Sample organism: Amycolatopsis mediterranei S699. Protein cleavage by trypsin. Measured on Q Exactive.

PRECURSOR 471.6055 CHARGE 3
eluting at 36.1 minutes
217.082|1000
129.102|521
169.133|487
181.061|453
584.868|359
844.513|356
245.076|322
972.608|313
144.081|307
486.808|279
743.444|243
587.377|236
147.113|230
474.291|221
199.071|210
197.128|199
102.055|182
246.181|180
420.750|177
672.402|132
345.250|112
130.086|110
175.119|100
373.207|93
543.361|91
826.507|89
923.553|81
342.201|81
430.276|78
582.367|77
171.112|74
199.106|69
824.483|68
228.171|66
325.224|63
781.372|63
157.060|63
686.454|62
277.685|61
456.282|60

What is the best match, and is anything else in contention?
DEPVKGTVIEVVK
Assignment confidence: 99%
Close rivals: none in contention

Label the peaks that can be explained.
102.055 (immonium E) | 129.102 (y1-H2O) | 130.086 (y1-NH3) | 147.113 (y1) | 169.133 (int. PV-CO) | 197.128 (int. PV) | 217.082 (a2) | 228.171 (y2-H2O) | 245.076 (b2) | 246.181 (y2) | 325.224 (int. PVK) | 342.201 (int. VIE) | 345.250 (y3) | 456.282 (y4-H2O) | 474.291 (y4) | 486.808 (y9 2+) | 584.868 (y11 2+) | 587.377 (y5) | 826.507 (y8-H2O) | 844.513 (y8) | 972.608 (y9)
Probably co-isolated: TPAELAALR/2 at m/z 471.27, with 175.119 (y1) | 199.106 (b2) | 430.276 (y4) | 543.361 (y5) | 672.402 (y6) | 743.444 (y7)